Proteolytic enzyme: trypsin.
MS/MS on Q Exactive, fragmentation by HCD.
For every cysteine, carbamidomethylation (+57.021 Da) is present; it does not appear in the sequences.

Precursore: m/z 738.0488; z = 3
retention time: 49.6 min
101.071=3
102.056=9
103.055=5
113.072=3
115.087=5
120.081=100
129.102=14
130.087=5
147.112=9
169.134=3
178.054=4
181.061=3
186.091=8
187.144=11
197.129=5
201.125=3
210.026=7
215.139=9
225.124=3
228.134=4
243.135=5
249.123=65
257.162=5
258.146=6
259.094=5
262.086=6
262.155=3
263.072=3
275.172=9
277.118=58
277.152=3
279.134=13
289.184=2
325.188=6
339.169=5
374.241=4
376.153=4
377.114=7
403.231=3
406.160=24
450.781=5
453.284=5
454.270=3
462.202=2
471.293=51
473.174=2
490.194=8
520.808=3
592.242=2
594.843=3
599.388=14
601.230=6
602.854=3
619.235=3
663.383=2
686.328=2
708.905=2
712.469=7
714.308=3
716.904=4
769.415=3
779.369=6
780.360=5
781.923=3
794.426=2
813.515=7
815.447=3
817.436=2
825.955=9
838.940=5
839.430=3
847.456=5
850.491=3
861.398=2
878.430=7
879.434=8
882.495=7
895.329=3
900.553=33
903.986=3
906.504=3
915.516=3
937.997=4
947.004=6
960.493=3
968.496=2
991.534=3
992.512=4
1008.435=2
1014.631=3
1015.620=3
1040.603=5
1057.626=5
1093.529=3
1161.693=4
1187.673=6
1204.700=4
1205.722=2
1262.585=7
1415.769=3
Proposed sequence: FEELNM(ox)DLFR(cit)STLKPVQK, 90%
Mods: oxidation on M6 and citrullination on R10 | Molecular formula: C99H158N24O31S | Intensity explained: 74% | Stretches of unproven order: F1-E2, N5-M6, D7-L8
Matched peaks:
101.07 → Imm-Q
102.06 → Imm-E
120.08 → Imm-F
129.10 → y1-H2O
130.09 → y1-NH3
147.11 → y1
169.13 → int(PV-CO)
187.14 → int(TL-CO)
197.13 → int(PV)
215.14 → int(TL)
225.12 → int(EL-H2O)
228.13 → int(LN)
243.14 → int(EL)
249.12 → a2
257.16 → y2-H2O
258.15 → y2-NH3
259.09 → int(EE)
262.09 → int(NM(ox))
275.17 → y2
277.12 → b2
325.19 → int(PVQ)
374.24 → y3
376.15 → int(M(ox)DL)
377.11 → int(NM(ox)D)
406.16 → b3
450.78 → y8^2+
453.28 → y4-H2O
454.27 → y4-NH3
471.29 → y4
490.19 → int(LNM(ox)D)
520.81 → y9-NH3^2+
599.39 → y5
602.85 → y10^2+
712.47 → y6
716.90 → y12^2+
781.92 → y13-NH3^2+
813.52 → y7
815.45 → y14-CH4SO^2+
838.94 → y14-NH3^2+
847.46 → y14^2+
900.55 → y8
903.99 → y15^2+
960.49 → b16-H2O^2+
968.50 → y16^2+
1008.44 → b8
1040.60 → y9-NH3
1057.63 → y9
1187.67 → y10-NH3
1204.70 → y10
1415.77 → y12-NH3